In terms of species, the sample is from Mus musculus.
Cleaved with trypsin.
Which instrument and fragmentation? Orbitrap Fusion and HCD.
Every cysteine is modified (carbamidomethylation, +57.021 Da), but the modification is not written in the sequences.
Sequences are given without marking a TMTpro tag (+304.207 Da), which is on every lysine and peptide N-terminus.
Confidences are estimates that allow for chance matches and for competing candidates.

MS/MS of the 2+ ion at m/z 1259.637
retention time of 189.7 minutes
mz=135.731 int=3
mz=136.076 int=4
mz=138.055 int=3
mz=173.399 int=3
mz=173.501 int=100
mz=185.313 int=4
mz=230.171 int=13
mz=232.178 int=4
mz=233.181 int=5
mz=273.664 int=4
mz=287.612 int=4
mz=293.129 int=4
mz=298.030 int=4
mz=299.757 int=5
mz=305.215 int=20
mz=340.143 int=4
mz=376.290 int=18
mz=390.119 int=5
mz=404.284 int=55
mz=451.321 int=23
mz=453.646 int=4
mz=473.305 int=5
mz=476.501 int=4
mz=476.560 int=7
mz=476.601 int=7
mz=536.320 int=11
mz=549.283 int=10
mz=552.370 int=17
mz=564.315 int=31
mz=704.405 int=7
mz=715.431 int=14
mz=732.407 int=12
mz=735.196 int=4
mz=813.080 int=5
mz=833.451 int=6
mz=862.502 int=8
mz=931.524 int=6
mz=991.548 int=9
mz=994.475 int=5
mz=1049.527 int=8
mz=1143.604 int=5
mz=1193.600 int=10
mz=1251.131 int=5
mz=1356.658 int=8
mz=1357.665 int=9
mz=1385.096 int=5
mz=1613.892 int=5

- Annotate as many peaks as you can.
  * 451.321 = y1
* 552.370 = y2
* 715.431 = y3
* 862.502 = y4
* 991.548 = y5
* 1193.600 = y7
* 1356.658 = y8
* 404.284 = b1
* 564.315 = b2
* 732.407 = b4
* 833.451 = b5
* 1049.527 = b7
* 376.290 = a1
* 536.320 = a2
* 1251.131 = precursor-NH3++
* 136.076 = Imm-Y
* 305.215 = whole tag
* 1357.665 = y8 iso1

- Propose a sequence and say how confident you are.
  VCPATESIYSDEFYTK (confidence 0.99)

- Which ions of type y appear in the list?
  y1, y2, y3, y4, y5, y7 and y8.

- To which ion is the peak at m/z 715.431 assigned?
  The ion y3 gives the peak at m/z 715.431; it corresponds to the last 3 residues (YTK), charge 1+.

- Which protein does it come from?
  Ubiquitin-like modifier-activating enzyme 6 (Uba6, Q8C7R4), residues 545 to 560.

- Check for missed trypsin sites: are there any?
  Count: 0.